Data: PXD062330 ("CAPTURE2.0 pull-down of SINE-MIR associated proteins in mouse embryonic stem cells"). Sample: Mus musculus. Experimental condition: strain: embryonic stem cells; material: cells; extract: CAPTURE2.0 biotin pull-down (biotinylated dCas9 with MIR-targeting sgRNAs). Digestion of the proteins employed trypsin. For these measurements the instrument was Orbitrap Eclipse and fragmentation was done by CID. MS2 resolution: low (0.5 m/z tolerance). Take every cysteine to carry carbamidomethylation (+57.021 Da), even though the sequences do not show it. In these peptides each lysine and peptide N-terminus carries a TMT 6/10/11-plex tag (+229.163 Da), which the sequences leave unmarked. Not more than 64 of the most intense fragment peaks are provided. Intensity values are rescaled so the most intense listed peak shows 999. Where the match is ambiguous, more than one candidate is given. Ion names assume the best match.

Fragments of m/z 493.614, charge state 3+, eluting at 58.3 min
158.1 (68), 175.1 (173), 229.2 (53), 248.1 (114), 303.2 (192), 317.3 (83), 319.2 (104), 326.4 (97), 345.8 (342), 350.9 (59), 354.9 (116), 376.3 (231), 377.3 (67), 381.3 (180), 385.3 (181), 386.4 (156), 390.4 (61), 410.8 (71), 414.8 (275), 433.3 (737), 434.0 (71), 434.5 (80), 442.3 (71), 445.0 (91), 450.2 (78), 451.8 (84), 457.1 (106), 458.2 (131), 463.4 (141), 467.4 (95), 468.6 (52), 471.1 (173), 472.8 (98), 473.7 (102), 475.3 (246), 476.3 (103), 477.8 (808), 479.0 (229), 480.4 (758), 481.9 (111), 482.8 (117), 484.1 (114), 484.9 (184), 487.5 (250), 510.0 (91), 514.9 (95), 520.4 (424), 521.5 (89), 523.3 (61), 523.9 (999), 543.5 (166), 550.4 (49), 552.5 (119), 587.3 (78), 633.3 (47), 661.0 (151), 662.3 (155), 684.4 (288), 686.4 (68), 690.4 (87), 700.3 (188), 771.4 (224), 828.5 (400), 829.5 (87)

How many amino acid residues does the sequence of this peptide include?
10 residues.

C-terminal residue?
Lysine (K).

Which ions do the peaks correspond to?
m/z 326.4: y4^2+
m/z 345.8: y5-H2O^2+
m/z 354.9: y5^2+
m/z 376.3: y1
m/z 390.4: y6^2+
m/z 414.8: b6^2+
m/z 433.3: y2
m/z 480.4: b7^2+
m/z 514.9: b8-H2O^2+
m/z 520.4: y3
m/z 521.5: y3 isotope
m/z 523.9: b8^2+
m/z 587.3: b3
m/z 633.3: y4-H2O
m/z 700.3: b4
m/z 771.4: b5
m/z 828.5: b6
m/z 829.5: b6 isotope

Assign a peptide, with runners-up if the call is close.
EDILAGMSGK
Estimated confidence: 0.99